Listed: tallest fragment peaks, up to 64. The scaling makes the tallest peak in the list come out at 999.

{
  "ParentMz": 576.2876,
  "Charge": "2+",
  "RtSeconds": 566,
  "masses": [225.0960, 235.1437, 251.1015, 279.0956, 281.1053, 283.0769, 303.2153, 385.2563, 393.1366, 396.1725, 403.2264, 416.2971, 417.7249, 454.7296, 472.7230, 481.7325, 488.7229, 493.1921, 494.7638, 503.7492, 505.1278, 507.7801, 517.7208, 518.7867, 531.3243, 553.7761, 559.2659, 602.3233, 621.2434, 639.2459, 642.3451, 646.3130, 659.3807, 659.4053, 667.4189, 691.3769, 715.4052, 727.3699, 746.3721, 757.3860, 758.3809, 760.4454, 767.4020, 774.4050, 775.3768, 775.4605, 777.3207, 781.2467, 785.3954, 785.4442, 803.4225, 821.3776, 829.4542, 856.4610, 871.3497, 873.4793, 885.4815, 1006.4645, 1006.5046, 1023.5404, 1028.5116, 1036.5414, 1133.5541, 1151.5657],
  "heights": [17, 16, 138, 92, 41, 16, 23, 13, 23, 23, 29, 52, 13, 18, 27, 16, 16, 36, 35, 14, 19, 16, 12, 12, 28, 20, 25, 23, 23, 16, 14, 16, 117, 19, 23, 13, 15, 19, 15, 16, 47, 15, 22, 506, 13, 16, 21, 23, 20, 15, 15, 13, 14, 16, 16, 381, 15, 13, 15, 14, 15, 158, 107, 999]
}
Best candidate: DYVDQDLRK
Match probability: 99%
PTMs: none
Precursor error: -1.0 ppm
Cleavages seen: 7 of 8
Assigned peaks: 251.10 a2; 279.10 b2; 303.22 y2; 416.30 y3; 493.19 b4; 531.32 y4; 621.24 b5; 659.38 y5; 757.39 y6-NH3; 774.41 y6; 856.46 y7-NH3; 873.48 y7; 1036.54 y8; 1151.57 prec

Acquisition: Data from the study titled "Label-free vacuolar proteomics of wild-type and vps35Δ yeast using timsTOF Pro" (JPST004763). The material is from Saccharomyces cerevisiae. The sample: strain: BY4741; material: isolated vacuoles; genotype: wild type; time: stationary phase. Cleaved with trypsin. What were the spectra measured on? timsTOF Pro.